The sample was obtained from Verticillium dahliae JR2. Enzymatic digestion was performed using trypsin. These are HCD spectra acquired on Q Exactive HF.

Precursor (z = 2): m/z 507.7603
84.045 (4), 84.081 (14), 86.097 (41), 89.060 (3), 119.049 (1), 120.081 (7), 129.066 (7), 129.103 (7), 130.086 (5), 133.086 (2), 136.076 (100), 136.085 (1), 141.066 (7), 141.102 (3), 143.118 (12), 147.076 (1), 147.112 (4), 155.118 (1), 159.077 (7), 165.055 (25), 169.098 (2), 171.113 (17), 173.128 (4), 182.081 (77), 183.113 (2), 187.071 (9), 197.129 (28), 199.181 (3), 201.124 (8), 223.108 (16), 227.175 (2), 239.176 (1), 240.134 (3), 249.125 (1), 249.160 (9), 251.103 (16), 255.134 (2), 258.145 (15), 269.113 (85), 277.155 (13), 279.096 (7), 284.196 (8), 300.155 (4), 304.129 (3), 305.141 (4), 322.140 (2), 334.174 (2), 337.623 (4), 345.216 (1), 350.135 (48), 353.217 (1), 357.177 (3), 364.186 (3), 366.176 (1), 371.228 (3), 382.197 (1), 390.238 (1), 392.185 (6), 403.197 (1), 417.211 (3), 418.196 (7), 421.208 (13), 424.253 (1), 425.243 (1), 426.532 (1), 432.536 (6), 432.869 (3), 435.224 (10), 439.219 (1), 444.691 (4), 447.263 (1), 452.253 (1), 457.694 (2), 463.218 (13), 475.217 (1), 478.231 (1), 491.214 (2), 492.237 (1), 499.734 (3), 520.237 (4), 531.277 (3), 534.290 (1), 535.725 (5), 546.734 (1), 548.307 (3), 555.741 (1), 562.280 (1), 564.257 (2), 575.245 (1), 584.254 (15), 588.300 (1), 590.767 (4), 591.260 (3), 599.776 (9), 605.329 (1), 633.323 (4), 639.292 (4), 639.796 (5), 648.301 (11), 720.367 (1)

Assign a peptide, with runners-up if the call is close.
ADYLIGLSY
Certainty: very strong, 99%

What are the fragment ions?
* 86.097 = imm(L/I)
* 136.076 = imm(Y)
* 143.118 = internal IG-CO
* 159.077 = a_2
* 171.113 = internal IG
* 173.128 = internal LS-CO
* 182.081 = y_1
* 183.113 = internal LS-H2O
* 187.071 = b_2
* 199.181 = internal LI-CO
* 201.124 = internal LS
* 227.175 = internal LI
* 240.134 = internal GLS-H2O
* 249.160 = internal YL-CO
* 251.103 = y_2-H2O
* 258.145 = internal GLS
* 269.113 = y_2
* 277.155 = internal YL
* 279.096 = internal DY
* 284.196 = internal LIG
* 322.140 = a_3
* 350.135 = b_3
* 364.186 = y_3-H2O
* 371.228 = internal IGLS
* 382.197 = y_3
* 390.238 = internal YLI
* 421.208 = y_4-H2O
* 435.224 = a_4
* 439.219 = y_4
* 447.263 = internal YLIG
* 463.218 = b_4
* 534.290 = y_5-H2O
* 605.329 = a_6
* 633.323 = b_6

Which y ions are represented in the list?
y1, y2, y3 and y4.